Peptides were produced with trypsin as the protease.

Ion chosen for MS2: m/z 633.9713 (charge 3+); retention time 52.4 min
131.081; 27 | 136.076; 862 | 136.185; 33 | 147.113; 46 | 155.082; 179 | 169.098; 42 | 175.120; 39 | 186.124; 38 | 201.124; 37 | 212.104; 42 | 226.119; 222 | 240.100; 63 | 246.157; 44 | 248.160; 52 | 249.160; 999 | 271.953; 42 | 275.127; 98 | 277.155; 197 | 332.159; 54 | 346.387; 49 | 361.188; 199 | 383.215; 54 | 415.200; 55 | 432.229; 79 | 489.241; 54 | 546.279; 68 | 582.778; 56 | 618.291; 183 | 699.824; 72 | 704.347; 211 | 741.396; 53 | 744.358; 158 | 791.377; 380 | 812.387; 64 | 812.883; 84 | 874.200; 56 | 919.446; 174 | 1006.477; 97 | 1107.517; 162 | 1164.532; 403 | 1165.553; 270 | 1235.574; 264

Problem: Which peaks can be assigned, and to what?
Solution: 175.120 is y1 +R, 246.157 is y2 +A, 383.215 is y3 +H, 546.279 is y4 +Y, 704.347 is y6 +AS, 791.377 is y7 +S, 919.446 is y8 +Q, 1006.477 is y9 +S, 1107.517 is y10 +T, 1164.532 is y11 +G, 582.778 is y11 2+, 1235.574 is y12 +A, 618.291 is y12 2+, 699.824 is y13 2+ +Y, 812.387 is y16 2+ +GPA, 277.155 is b2 +YL, 249.160 is a2, 155.082 is internal-GP, 169.098 is internal-PA, 226.119 is internal-GPA, 332.159 is internal-PAY, 136.076 is imm Y, 812.883 is y16 2+ isotope

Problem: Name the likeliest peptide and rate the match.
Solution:
- YLGPAYAGTSQSASYHAR, probability 99%

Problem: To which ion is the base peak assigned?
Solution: At m/z 249.160 the ion is a2, which denotes the first 2 residues (YL), charge 1+, minus CO.

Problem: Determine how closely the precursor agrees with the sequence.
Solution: The calculated m/z is 633.9710, so the error is +0.5 ppm.

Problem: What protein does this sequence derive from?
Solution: Outer membrane protein (HPATCC43504_01106, A0AAD1G3Q6, Helicobacter pylori), residues 152 to 169 (shared; other genes: 18).